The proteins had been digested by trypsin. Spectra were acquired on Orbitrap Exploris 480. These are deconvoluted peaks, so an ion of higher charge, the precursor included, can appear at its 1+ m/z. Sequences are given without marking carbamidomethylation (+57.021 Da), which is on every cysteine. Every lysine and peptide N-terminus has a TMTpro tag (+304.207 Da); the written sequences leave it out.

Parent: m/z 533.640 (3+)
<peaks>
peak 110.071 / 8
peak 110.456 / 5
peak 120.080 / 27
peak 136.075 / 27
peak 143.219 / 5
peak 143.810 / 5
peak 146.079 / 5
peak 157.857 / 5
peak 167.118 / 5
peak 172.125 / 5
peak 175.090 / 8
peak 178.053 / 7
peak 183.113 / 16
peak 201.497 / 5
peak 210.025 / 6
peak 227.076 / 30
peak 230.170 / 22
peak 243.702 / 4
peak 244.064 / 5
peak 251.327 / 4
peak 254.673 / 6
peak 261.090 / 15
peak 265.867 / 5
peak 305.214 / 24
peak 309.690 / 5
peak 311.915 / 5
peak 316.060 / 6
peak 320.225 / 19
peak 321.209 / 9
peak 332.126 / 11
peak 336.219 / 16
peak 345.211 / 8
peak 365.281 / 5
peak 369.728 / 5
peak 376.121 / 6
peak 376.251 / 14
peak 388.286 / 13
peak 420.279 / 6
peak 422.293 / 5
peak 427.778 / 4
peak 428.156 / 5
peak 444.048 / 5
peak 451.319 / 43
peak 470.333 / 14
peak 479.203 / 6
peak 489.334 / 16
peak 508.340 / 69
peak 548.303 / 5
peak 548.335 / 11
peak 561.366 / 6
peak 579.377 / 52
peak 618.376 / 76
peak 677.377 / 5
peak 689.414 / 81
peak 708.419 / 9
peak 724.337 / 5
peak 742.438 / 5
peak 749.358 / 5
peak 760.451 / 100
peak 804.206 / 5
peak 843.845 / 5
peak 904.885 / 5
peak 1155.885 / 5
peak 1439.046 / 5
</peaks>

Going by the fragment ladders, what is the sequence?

The uncharged mass of the precursor at m/z 533.640 (3+) is 1597.898 Da.

y series from the C-terminal end, starting value H2O + H+ (19.018):
y1 451.319: +432.301 = K(+304.21)
y2 508.340: +57.021 = G
y3 579.377: +71.037 = A
y4 708.419: +129.042 = E
Between the last y ion and the whole peptide (MH+): 890.49 = a stretch of undetermined residues

b series, N-terminal residue first, counted from a proton (1.007):
b1 376.251: +375.244 = A with the terminal +304.21
b2 489.334: +113.083 = L/I
b3 618.376: +129.042 = E
b4 689.414: +71.038 = A
b5 760.451: +71.037 = A

The complement of y 708.419 lies 131.04 from b 760.451: M

Record: peptide ALEAAMEAGK, matched; mass 1597.899 Da, calculated. These steps cannot tell L from I.

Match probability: 99%
Annotation:
y2^2: 254.67
int(ME): 261.09
tag ion: 305.21
int(AME): 332.13
b1: 376.25
y1: 451.32
b2: 489.33
y2: 508.34
y3-H2O: 561.37
y3: 579.38
b3: 618.38
b4: 689.41
y4: 708.42
b5-H2O: 742.44
b5: 760.45